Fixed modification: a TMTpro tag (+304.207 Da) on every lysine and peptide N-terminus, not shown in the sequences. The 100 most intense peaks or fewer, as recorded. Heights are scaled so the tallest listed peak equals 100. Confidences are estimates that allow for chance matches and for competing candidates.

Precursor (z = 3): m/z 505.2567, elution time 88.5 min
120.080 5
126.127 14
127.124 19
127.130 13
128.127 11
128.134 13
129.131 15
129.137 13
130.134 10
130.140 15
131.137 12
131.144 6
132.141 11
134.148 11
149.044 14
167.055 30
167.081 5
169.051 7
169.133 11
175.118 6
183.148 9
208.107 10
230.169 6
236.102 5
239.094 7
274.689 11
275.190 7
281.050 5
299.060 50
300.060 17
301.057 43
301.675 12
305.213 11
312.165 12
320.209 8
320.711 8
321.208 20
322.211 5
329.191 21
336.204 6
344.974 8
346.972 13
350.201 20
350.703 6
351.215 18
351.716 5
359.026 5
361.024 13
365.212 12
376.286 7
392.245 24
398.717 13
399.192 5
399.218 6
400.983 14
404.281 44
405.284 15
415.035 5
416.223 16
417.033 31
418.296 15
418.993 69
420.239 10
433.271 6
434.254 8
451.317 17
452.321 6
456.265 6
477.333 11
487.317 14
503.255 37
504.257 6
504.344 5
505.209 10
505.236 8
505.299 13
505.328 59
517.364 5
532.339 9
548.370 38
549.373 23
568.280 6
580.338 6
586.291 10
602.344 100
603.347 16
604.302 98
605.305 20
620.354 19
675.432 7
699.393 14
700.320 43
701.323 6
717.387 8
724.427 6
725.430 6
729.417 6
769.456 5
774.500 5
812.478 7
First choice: IS(ph)DPLTSSPGR (very strong)
PTMs: phosphorylation on S2; Explained intensity: 42%; Measured neutral mass: 1512.748 Da; Residues whose order the peaks leave open: S2-D3, P9-G10
Annotation: y1 +R = 175.118, y3 +PG = 329.191, y4 +S = 416.223, y5 +S = 503.255, y6 +T = 604.302, y7 +L = 717.387, b1 +I = 418.296, b3 +S(ph)D = 700.320, y3-NH3 = 312.165, y4-NH3 = 399.192, y6-H2O = 586.291, y8-H2O^2 = 398.717, b2-H3PO4 = 487.317, b3-H3PO4 = 602.344, b4-H3PO4 = 699.393, b5-H3PO4 = 812.478, cleaved tag = 305.213, reporter = 126.127, reporter = 127.124, reporter = 127.130, reporter = 128.127, reporter = 128.134, reporter = 129.131, reporter = 129.137, reporter = 130.134, reporter = 130.140, reporter = 131.137, reporter = 131.144, reporter = 132.141, reporter = 134.148, y8-H2O^2 M+1 = 399.218, y5 M+1 = 504.257, b3-H3PO4 M+1 = 603.347, y6 M+1 = 605.305, b3 M+1 = 701.323

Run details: Digested with trypsin. The fragmentation method was HCD.